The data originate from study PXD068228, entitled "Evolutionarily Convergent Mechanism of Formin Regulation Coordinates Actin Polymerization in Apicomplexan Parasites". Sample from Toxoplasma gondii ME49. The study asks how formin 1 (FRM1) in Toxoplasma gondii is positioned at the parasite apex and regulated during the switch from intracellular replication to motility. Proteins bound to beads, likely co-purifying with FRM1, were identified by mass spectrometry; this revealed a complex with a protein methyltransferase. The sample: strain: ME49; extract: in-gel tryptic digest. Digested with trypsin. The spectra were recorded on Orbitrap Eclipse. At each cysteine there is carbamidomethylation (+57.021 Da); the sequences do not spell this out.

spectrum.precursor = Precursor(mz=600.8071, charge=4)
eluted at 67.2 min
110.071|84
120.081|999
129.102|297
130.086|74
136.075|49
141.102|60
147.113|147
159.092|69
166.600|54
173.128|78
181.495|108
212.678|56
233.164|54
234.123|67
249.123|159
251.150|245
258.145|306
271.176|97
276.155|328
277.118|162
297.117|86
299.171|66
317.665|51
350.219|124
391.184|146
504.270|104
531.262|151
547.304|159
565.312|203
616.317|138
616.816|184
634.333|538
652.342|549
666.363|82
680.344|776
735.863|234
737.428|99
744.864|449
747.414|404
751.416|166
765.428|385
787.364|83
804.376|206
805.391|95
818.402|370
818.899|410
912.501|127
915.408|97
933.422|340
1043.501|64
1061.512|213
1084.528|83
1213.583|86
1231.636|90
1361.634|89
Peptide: LHVGSASLFEGAGLKEGNELDEK
Assignment confidence: 99%
Alternative assignments: none found
Formula: C104H166N28O37
Calculated monoisotopic mass: 2399.1969 Da
Precursor error: +1.0 ppm
Intensity explained: 87%
Source protein: RING-type E3 ubiquitin transferase (TGME49_261450, S8GLX9)
Protein positions: 458-480
Observed mass: 2399.199 Da
Residues whose order the peaks leave open: L1-H2, G4-A6, G11-A12, G13-L14, G17-E19
Marked peaks: 147.11 [y1 +K]; 276.16 [y2 +E]; 391.18 [y3 +D]; 504.27 [y4 +L]; 804.38 [y7 +GNE]; 933.42 [y8 +E]; 1061.51 [y9 +K]; 531.26 [y9++]; 1231.64 [y11 +GL]; 616.32 [y11++]; 680.34 [y13++ +GA]; 744.86 [y14++ +E]; 818.40 [y15++ +F]; 251.15 [b2 +LH]; 350.22 [b3 +V]; 565.31 [b6 +GSA]; 652.34 [b7 +S]; 765.43 [b8 +L]; 912.50 [b9 +F]; 129.10 [y1-H2O]; 130.09 [y1-NH3]; 258.15 [y2-H2O]; 915.41 [y8-H2O]; 1043.50 [y9-H2O]; 735.86 [y14-H2O++]; 547.30 [b6-H2O]; 634.33 [b7-H2O]; 317.67 [b7-H2O++]; 747.41 [b8-H2O]; 737.43 [a8]; 249.12 [int(FE-CO)]; 277.12 [int(FE)]; 299.17 [int(GAGL)]; 110.07 [Imm-H]; 120.08 [Imm-F]; 616.82 [y11++ M+1]; 818.90 [y15++ M+1]